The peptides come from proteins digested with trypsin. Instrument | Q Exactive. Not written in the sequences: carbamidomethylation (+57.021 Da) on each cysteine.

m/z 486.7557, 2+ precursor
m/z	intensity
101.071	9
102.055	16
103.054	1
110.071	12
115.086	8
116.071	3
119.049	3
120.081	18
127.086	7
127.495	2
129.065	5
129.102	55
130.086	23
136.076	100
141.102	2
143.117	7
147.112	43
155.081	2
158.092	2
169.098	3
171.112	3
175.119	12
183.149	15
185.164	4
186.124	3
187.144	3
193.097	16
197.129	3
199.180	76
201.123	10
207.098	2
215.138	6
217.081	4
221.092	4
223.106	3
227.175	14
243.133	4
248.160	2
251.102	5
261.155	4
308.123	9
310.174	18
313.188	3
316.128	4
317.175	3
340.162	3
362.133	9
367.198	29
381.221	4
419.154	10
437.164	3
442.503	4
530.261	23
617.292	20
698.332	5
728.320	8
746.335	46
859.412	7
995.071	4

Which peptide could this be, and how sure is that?
LLESYGYK
Assignment confidence: 0.99
Other contenders: none

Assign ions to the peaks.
[(102.055, "imm. E"), (129.102, "y1-H2O"), (130.086, "y1-NH3"), (136.076, "imm. Y"), (147.112, "y1"), (193.097, "YG-CO internal"), (199.180, "a2"), (215.138, "LE-CO internal"), (217.081, "ES internal"), (221.092, "YG internal"), (223.106, "SY-CO internal"), (227.175, "b2"), (243.133, "LE internal"), (251.102, "SY internal"), (308.123, "SYG internal"), (310.174, "y2"), (367.198, "y3"), (437.164, "ESYG internal"), (530.261, "y4"), (617.292, "y5"), (728.320, "y6-H2O"), (746.335, "y6"), (859.412, "y7")]

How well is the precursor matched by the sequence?
Expected m/z 486.7555; deviation +0.5 ppm.

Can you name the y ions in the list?
y1, y2, y3, y4, y5, y6 and y7.

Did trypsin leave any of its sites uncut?
No, none.